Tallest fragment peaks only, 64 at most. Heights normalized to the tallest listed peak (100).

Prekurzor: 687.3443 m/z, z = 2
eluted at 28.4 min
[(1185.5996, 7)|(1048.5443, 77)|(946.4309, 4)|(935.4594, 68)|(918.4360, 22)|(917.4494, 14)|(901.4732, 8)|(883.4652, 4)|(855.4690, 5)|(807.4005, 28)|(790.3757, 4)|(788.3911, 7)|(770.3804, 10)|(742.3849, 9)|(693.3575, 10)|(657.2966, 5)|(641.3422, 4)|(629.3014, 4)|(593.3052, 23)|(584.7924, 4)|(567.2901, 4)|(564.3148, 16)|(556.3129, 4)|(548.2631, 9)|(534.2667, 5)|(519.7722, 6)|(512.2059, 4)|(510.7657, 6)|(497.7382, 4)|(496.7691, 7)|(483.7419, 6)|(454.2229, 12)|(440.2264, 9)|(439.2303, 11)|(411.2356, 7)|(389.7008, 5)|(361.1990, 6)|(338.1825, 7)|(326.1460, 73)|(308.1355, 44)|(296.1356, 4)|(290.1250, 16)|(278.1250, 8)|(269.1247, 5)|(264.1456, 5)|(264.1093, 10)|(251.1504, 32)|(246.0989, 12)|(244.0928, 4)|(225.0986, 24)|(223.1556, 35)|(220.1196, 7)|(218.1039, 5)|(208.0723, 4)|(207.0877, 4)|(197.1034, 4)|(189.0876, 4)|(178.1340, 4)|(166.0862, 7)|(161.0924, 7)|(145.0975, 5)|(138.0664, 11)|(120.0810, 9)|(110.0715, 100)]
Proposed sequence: TSHLQNERELF
Est. probability: 0.99
Modified residues: none; Chemical formula: C59H92N18O20; Calculated monoisotopic mass: 1372.6735 Da; Mass error: +0.4 ppm; Share of listed intensity explained: 75%; Bond coverage: 9 of 10; Measured neutral mass: 1372.674 Da; Residues whose order the peaks leave open: T1-S2
What each peak is:
[(1185.5996, 7) = y9|(1048.5443, 77) = y8|(946.4309, 4) = unassigned|(935.4594, 68) = y7|(918.4360, 22) = y7-NH3|(917.4494, 14) = y7-H2O|(901.4732, 8) = unassigned|(883.4652, 4) = unassigned|(855.4690, 5) = unassigned|(807.4005, 28) = y6|(790.3757, 4) = y6-NH3|(788.3911, 7) = unassigned|(770.3804, 10) = unassigned|(742.3849, 9) = unassigned|(693.3575, 10) = y5|(657.2966, 5) = unassigned|(641.3422, 4) = unassigned|(629.3014, 4) = unassigned|(593.3052, 23) = y9(2+)|(584.7924, 4) = y9-NH3(2+)|(567.2901, 4) = b5|(564.3148, 16) = y4|(556.3129, 4) = unassigned|(548.2631, 9) = b9(2+)|(534.2667, 5) = unassigned|(519.7722, 6) = unassigned|(512.2059, 4) = unassigned|(510.7657, 6) = unassigned|(497.7382, 4) = unassigned|(496.7691, 7) = unassigned|(483.7419, 6) = b8(2+)|(454.2229, 12) = unassigned|(440.2264, 9) = unassigned|(439.2303, 11) = b4|(411.2356, 7) = a4|(389.7008, 5) = unassigned|(361.1990, 6) = unassigned|(338.1825, 7) = SHL internal|(326.1460, 73) = b3|(308.1355, 44) = b3-H2O|(296.1356, 4) = unassigned|(290.1250, 16) = unassigned|(278.1250, 8) = unassigned|(269.1247, 5) = unassigned|(264.1456, 5) = unassigned|(264.1093, 10) = unassigned|(251.1504, 32) = HL internal|(246.0989, 12) = unassigned|(244.0928, 4) = NE internal|(225.0986, 24) = SH internal|(223.1556, 35) = HL-CO internal|(220.1196, 7) = unassigned|(218.1039, 5) = unassigned|(208.0723, 4) = unassigned|(207.0877, 4) = SH-H2O internal|(197.1034, 4) = SH-CO internal|(189.0876, 4) = b2|(178.1340, 4) = unassigned|(166.0862, 7) = y1|(161.0924, 7) = a2|(145.0975, 5) = unassigned|(138.0664, 11) = unassigned|(120.0810, 9) = F immonium|(110.0715, 100) = H immonium]

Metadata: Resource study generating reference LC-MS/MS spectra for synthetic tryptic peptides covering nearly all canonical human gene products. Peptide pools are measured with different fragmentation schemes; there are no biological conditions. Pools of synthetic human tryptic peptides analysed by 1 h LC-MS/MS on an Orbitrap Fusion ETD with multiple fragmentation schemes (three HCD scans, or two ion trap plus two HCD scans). Sample details: run type: standard. Method used for fragmentation: HCD. These are synthetic peptides, not a digest.